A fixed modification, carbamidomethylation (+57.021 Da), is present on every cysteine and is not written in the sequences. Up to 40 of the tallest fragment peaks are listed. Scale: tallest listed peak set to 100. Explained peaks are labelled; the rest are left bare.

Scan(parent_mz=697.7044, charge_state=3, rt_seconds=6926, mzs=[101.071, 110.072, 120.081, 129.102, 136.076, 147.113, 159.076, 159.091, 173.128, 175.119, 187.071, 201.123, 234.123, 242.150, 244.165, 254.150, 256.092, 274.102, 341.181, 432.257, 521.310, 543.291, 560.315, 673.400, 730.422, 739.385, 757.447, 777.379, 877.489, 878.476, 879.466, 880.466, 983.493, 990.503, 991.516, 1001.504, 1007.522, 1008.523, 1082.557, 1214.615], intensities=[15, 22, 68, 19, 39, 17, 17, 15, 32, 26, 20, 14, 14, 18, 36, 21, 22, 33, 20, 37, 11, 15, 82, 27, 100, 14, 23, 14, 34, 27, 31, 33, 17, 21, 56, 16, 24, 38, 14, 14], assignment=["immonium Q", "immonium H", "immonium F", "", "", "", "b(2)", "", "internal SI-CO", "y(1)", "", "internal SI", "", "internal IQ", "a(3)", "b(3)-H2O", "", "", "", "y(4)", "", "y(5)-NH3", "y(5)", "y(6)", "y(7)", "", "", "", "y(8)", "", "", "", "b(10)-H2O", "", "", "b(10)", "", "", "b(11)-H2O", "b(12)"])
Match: GTLASIHSFSVNFGIQSAVR (fairly high, 90%)
Mods: none | Calculated monoisotopic mass: 2090.0909 Da | Precursor error: +0.2 ppm | Matched intensity: 56% | Backbone bonds with an ion: 8 of 19 | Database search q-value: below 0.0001 | Source protein: Bone marrow proteoglycan (Prg2, Q61878) | Location: 132-151 | Taxon: Mus musculus | Observed mass: 2090.091 Da

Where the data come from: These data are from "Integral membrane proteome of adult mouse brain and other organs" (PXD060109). The sample is from Mus musculus. Sample details: genotype: wild type; material: lung; extract: integral membrane fraction (carbonate-extracted); time: adult. enzyme=trypsin.